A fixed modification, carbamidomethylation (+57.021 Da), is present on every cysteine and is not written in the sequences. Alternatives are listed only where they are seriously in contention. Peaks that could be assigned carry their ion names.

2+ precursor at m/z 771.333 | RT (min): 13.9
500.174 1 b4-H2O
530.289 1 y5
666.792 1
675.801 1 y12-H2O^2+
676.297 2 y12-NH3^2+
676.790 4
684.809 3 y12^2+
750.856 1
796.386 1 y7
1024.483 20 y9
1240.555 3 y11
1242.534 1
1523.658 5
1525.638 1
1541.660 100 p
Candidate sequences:
#1 [Acetyl]-MQSEPMEHQSPAK - good
Modifications: acetylation on the N-terminus | Theoretical neutral mass: 1540.6650 Da | Source protein: Peptidyl-prolyl cis-trans isomerase-like 1 (PDIGIT_LOCUS14800, A0A9W4XWY3) | Protein positions: 1-13 | Taxon: Periconia digitata | Residues whose order the peaks leave open: S3-E4, P5-M6, E7-H8, Q9-K13

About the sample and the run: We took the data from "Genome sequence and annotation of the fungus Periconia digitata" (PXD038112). Origin (species): Periconia digitata. Sample details: strain: Y3 (CNCM I-4278); material: mycelium. Protein cleavage by trypsin. Data were collected on timsTOF Pro.